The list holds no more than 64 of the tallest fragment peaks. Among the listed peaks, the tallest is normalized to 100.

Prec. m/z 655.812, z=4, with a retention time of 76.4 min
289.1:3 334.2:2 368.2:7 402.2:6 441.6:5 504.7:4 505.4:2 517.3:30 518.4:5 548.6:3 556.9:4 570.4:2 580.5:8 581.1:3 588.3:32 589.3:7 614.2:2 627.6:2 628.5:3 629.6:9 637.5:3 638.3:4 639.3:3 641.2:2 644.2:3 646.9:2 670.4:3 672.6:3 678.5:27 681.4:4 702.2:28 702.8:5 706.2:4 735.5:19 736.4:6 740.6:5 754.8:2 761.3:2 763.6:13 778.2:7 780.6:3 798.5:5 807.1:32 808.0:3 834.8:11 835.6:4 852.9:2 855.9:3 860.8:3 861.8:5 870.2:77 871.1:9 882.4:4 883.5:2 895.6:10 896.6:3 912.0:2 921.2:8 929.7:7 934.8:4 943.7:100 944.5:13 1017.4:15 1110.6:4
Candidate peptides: {"DHVSEIVDISDADRDAFFADINR": "99%"}
Modifications: none | Theoretical neutral mass: 2619.2201 Da | Share of listed intensity explained: 76% | Source protein: Diadenosine tetraphosphate (Ap4A) hydrolase (SAMN02745229_03994, A0A1M6FZ91) | Protein positions: 52-74 | Organism: Butyrivibrio fibrisolvens
Identified fragments: 943.7: b17^2; 870.2: b16^2; 588.3: y5; 807.1: y14^2; 517.3: y4; 702.2: b19^3; 678.5: b18^3; 735.5: y6; 1017.4: b18^2; 763.6: y13^2; 834.8: b15^2; 895.6: b8; 629.6: b17^3; 580.5: b16^3; 921.2: y16^2; 589.3: y5+i; 736.4: y6+i; 402.2: y3; 518.4: y4+i; 681.4: b6; 882.4: y7; 780.6: b7; 289.1: y2; 670.4: y11^2; 896.6: b8+i; 334.2: b3-H2O; 883.5: y7+i; 570.4: y5-H2O

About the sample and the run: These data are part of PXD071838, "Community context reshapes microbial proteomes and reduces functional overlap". Peptides were produced with trypsin as the protease. The fragmentation method was CID. Low-resolution MS/MS; allow 0.5 m/z on fragment masses.